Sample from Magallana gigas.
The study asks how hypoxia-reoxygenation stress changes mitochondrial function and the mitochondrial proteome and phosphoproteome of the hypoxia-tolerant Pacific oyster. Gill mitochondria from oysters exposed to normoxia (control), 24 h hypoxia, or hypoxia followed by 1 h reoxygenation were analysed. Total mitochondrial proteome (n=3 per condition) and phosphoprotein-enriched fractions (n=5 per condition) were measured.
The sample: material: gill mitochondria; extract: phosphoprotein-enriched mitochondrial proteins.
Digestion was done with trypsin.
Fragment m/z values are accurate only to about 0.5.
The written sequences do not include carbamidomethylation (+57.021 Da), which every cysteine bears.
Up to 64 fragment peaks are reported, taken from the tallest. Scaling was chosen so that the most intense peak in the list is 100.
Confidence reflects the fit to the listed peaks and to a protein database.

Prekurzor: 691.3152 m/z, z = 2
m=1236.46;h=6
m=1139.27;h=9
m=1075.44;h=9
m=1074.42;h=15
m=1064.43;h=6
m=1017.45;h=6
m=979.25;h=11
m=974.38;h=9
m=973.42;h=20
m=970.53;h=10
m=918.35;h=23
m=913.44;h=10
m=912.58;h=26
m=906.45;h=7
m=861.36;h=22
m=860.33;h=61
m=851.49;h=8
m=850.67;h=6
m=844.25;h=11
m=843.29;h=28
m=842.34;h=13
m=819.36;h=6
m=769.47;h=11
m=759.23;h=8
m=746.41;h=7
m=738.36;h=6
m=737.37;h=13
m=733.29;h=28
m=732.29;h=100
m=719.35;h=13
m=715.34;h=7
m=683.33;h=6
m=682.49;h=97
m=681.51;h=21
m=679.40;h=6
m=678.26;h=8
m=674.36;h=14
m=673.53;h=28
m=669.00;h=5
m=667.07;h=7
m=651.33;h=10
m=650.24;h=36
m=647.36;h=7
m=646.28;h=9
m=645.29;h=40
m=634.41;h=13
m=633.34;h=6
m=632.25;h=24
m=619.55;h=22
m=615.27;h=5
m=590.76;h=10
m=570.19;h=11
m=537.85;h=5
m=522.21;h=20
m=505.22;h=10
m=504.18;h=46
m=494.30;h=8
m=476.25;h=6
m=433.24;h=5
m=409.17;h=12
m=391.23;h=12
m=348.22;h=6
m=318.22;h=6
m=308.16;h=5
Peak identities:
732.29	y7+
682.49	parent-H2O++
860.33	y8+
504.18	b5-H2O+
645.29	y6+
650.24	b6+
733.29	y7+ iso1
843.29	y8-NH3+
632.25	b6-H2O+
619.55	y11++
861.36	y8+ iso1
973.42	y9+
522.21	b5+
1074.42	y10+
737.37	b7+
842.34	y8-H2O+
719.35	b7-H2O+
409.17	b4+
391.23	b4-H2O+
844.25	y8-NH3+ iso1
651.33	b6+ iso1
505.22	b5-H2O+ iso1
974.38	y9+ iso1
1075.44	y10+ iso1
646.28	y6+ iso1
494.30	a5+
715.34	y7-NH3+
1064.43	b10+
738.36	b7+ iso1
318.22	y3+
537.85	y10++
433.24	y4+
308.16	b3+
Rank 1: SGYTIQSPDDGNK
Chance of being right: 0.99
Elemental formula: C57H88N16O24
Theoretical neutral mass: 1380.6157 Da
Error: +0.1 ppm
Matched intensity: 70%
From protein: Fibropellin-1 (CGI_10027449, K1QDS6)
Location: 958-970